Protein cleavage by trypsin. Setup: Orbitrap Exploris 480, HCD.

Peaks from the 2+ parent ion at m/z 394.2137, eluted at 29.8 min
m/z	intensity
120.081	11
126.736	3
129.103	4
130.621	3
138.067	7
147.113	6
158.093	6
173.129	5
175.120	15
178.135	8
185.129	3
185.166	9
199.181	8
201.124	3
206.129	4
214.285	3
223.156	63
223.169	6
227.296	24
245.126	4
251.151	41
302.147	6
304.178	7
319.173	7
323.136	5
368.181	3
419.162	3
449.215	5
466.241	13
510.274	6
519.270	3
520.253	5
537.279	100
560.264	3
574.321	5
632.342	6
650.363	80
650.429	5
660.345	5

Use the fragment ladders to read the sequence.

The precursor ion (m/z 394.2137, charge 2+) has a neutral mass of 786.413 Da.

y-ion series, C-terminus onward, starting at 19.018 (water plus a proton):
y1 175.120: +156.102 = R
y3 319.173: +144.053 = maybe G + S; order not shown
y4 466.241: +147.068 = F
y5 537.279: +71.038 = A
y6 650.363: +113.084 = L/I
How far from the last y ion to MH+? 137.06 = H

So far the sequence reads HLAF[gap 144.053]R, with masses in place of the unread parts. Mass does not tell L from I, so L stands for either.

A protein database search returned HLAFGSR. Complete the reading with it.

Gap 144.053 -> GS (144.053)
Whole peptide: calculated 786.414 Da, measured 786.413.

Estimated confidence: 0.99
Ion assignments: y1 at 175.120, y3 at 319.173, y4 at 466.241, y5 at 537.279, y6 at 650.363, b2 at 251.151, y1-NH3 at 158.093, y2-NH3 at 245.126, y3-NH3 at 302.147, y4-NH3 at 449.215, y5-H2O at 519.270, y5-NH3 at 520.253, b3-H2O at 304.178, a2 at 223.156, internal LA at 185.129, Imm-F at 120.081